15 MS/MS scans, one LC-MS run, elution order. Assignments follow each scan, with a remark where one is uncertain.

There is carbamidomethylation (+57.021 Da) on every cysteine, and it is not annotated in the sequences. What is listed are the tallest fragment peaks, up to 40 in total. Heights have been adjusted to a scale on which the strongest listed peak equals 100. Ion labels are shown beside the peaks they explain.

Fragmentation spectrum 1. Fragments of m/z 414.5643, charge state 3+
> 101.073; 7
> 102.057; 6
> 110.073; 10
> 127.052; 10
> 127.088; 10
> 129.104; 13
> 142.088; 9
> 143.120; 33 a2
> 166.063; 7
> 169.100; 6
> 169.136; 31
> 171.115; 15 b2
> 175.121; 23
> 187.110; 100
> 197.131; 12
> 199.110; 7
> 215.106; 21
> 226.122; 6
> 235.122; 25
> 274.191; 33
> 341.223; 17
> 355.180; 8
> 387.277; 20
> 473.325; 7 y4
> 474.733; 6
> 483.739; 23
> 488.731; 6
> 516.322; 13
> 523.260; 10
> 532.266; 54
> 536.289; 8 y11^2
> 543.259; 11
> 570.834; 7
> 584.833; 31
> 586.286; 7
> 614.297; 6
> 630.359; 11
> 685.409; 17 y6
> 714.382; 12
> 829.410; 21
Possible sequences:
* GLGAGSNPDIGRK [0.90]

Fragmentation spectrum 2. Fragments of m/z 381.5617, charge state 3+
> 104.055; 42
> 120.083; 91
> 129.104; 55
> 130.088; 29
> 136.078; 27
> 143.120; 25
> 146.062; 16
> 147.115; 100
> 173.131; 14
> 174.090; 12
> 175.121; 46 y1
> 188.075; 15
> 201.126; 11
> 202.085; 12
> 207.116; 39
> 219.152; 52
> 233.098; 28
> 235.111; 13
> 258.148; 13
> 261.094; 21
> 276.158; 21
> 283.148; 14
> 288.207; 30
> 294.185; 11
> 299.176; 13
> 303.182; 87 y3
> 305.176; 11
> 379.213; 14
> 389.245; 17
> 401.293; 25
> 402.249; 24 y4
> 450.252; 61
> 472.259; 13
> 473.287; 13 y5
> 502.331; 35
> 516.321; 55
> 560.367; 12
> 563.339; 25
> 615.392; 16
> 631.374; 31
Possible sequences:
* IKAELDAVGAR [0.90]

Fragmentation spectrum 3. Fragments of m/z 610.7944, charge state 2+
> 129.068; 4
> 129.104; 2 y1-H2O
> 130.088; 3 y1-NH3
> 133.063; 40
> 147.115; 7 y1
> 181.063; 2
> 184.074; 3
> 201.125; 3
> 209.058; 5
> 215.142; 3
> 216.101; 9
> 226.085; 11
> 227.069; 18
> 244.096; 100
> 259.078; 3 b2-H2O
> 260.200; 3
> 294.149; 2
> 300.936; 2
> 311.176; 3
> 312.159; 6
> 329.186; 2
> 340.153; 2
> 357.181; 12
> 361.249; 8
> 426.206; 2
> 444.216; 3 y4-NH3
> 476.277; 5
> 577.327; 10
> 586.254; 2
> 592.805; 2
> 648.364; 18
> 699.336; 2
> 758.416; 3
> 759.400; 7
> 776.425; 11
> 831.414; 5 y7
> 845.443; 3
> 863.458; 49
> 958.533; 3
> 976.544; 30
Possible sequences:
* EM(+15.99)LPLCADQK [0.60]
* another sequence or form [0.40]

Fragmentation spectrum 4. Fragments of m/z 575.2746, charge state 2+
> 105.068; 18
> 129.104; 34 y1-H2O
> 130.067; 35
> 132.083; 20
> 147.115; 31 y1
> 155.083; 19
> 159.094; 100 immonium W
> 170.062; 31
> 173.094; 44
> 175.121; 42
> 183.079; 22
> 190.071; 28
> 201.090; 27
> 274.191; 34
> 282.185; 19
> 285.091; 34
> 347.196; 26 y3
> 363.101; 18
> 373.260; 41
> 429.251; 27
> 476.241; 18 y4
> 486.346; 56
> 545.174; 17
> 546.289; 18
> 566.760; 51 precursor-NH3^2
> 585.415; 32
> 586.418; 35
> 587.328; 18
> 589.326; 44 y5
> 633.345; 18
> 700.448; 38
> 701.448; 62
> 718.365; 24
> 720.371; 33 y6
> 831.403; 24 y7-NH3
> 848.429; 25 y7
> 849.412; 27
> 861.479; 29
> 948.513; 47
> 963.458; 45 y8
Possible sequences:
* WDQMLEAEK [0.99]

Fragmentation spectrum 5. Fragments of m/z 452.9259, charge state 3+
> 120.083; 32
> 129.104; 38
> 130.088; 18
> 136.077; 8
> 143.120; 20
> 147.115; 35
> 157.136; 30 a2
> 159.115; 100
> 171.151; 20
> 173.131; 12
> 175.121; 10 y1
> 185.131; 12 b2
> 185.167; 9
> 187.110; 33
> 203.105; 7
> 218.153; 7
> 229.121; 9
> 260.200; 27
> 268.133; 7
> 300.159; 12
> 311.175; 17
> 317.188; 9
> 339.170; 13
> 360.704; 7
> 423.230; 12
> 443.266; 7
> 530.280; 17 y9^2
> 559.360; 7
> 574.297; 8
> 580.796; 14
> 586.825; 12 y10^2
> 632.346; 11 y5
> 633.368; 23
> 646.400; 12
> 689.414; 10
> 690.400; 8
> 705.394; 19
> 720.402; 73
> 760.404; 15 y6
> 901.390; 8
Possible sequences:
* ALIDAIQAEKER [0.90]

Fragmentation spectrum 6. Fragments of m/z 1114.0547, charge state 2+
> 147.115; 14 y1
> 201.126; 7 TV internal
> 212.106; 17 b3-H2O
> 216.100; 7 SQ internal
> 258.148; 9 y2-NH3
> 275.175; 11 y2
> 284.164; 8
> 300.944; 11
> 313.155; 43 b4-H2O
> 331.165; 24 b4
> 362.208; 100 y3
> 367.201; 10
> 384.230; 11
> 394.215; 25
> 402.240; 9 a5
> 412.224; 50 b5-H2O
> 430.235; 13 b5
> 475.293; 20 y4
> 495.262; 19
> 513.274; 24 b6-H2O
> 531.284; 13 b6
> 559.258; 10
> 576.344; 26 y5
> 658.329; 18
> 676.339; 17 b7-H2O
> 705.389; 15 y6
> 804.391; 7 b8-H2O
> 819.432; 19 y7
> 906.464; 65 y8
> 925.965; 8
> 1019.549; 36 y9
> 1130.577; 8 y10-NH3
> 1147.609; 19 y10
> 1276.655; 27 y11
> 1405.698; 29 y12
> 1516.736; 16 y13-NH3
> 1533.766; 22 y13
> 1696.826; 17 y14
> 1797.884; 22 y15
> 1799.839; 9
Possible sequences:
* GTATVTYQEEQLSNETISQK [0.99]

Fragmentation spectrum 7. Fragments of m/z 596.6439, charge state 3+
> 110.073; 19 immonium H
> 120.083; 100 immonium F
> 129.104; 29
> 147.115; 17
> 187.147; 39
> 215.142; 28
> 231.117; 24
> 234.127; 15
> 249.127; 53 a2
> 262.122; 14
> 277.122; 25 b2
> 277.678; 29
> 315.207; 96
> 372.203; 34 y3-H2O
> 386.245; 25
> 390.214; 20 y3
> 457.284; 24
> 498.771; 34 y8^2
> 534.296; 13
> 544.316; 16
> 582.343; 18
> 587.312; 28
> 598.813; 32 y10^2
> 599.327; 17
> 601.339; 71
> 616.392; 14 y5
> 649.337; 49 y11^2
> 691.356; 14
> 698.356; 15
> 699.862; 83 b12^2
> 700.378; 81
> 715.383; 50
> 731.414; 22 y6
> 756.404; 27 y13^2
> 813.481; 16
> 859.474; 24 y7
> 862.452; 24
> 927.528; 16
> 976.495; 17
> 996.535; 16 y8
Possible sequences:
* EFITTAEHQDLLTNR [0.99]
Looks chimeric with: ITKEDILNFNGSAAPAK, charge 3, m/z 597.00; its peaks: y1 = 147.115 | b2 = 215.142 | y3 = 315.207 | y4 = 386.245 | y5 = 457.284 | y6 = 544.316 | b5 = 587.312 | y7 = 601.339 | y8 = 715.383 | b7 = 813.481 | y9 = 862.452 | b8 = 927.528 | y10 = 976.495

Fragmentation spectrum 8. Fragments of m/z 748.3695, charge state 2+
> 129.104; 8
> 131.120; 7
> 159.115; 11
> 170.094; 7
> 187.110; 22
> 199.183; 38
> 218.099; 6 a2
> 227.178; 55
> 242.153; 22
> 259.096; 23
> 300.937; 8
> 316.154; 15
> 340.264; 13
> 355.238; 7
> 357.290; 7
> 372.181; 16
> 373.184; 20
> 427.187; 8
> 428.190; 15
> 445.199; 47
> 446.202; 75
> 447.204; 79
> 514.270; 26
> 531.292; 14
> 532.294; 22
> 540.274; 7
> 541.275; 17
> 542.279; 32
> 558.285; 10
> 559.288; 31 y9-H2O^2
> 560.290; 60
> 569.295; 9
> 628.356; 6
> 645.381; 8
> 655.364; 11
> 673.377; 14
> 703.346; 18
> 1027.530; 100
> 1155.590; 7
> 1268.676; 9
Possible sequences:
* NMDDLKNELFEK [0.60]
* another sequence or form [0.40]

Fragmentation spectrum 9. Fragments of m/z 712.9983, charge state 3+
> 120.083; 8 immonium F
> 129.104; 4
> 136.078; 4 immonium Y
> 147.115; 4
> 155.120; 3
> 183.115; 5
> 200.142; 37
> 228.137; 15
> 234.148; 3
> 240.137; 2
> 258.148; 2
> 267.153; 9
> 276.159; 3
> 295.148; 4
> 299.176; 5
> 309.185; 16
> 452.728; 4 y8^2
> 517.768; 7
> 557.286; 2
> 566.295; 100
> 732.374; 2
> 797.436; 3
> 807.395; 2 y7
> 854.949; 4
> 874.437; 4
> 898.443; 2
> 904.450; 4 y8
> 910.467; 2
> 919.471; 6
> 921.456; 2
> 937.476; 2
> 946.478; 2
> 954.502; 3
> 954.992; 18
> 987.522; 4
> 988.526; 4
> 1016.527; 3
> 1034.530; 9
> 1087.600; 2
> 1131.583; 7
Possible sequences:
* YDYHFSVYGTPSESLTDR [0.60]
* another sequence or form [0.40]

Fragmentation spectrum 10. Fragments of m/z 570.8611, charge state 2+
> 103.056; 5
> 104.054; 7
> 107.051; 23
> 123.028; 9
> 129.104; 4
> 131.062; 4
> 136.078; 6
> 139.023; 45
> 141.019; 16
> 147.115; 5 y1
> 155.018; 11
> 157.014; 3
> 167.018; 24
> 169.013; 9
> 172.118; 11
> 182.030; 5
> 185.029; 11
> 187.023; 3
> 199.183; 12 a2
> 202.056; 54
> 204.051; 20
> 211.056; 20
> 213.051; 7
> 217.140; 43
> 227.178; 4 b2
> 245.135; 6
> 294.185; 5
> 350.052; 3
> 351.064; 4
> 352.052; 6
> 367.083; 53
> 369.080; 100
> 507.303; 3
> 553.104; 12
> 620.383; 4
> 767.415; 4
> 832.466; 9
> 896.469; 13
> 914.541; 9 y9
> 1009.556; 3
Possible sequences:
* IINGDLALIAK [0.60]
* another sequence or form [0.40]

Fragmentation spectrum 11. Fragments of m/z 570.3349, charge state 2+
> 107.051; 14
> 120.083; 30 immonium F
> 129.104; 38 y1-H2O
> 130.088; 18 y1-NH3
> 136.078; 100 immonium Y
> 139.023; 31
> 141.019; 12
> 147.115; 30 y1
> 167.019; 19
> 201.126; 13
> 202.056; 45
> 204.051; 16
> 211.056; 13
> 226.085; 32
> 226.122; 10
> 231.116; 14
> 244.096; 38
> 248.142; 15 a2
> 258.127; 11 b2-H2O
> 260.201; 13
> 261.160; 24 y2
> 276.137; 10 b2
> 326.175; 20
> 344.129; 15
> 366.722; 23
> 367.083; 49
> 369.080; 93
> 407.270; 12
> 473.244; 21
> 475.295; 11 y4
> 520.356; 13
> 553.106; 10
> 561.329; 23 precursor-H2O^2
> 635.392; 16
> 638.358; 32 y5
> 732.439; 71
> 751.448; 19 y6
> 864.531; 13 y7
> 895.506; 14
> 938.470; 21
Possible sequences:
* QFIIYTLNK [0.99]

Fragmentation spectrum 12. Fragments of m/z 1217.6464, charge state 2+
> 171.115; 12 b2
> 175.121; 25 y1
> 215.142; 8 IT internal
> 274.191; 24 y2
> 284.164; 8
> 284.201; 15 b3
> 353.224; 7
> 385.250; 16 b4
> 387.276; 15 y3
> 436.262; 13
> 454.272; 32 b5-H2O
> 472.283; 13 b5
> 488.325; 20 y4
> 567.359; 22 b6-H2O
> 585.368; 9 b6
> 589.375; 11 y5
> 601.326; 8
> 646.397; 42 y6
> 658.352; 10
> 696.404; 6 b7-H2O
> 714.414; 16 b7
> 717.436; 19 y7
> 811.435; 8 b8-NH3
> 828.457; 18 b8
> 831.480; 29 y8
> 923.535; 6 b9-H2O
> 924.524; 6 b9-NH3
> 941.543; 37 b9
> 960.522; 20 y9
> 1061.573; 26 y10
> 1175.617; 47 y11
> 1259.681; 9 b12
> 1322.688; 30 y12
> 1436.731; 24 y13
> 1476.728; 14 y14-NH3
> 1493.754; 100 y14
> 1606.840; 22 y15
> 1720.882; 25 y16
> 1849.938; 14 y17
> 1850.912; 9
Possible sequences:
* AVITSLENLGNFNTENAGTTIVR [0.99]

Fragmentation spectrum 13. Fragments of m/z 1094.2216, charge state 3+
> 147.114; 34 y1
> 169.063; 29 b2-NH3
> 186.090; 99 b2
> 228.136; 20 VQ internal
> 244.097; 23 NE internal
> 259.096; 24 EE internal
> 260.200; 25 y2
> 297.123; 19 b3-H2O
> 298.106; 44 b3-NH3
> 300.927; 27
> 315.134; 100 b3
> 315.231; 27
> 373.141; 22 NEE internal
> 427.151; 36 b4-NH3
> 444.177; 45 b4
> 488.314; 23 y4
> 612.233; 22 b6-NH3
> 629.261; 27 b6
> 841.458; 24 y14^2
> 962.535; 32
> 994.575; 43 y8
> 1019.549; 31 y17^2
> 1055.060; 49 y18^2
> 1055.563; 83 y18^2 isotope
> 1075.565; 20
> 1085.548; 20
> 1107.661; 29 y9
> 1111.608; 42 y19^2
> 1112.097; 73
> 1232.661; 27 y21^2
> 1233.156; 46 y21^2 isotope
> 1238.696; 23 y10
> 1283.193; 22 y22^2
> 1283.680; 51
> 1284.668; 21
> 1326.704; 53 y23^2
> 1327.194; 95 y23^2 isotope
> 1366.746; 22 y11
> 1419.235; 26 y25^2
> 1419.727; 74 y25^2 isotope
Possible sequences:
* ANEEGQSTNQLADLQTDVQMINTYKDIIK [0.99]

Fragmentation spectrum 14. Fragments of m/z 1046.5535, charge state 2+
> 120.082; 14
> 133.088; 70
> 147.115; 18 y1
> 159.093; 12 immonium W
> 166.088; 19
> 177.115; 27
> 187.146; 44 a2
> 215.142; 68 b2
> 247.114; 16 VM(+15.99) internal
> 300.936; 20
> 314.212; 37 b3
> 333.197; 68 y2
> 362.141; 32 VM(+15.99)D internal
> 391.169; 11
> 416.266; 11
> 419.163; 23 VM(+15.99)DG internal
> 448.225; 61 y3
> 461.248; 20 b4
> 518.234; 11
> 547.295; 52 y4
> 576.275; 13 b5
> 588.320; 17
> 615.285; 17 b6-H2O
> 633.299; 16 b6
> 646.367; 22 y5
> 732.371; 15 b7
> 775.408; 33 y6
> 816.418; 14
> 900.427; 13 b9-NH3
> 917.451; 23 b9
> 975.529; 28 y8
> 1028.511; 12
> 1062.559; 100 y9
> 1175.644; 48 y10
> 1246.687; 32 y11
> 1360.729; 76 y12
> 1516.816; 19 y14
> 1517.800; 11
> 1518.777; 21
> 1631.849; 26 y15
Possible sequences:
* TIVM(+15.99)DGVNAISSIEVVDWK [0.99]

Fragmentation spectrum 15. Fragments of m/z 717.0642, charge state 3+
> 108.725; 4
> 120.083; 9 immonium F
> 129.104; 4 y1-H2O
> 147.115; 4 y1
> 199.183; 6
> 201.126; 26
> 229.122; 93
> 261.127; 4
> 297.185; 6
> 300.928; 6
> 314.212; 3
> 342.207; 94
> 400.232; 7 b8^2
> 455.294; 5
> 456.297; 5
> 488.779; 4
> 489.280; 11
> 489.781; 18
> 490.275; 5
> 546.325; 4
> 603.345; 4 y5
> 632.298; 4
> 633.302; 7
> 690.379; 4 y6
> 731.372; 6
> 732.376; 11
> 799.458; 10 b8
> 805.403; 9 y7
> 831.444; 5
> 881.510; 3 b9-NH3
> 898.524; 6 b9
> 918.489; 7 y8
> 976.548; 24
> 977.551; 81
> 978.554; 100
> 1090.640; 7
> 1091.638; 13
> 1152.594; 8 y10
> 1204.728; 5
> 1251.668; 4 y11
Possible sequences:
* VFAKPANAVVSFIDSIDDLK [0.90]

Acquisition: The sample: material: bacterial cells; medium: meat simulation medium; time: exponential growth phase. Digested with trypsin. Recorded with HCD fragmentation (instrument: Q Exactive HF-X).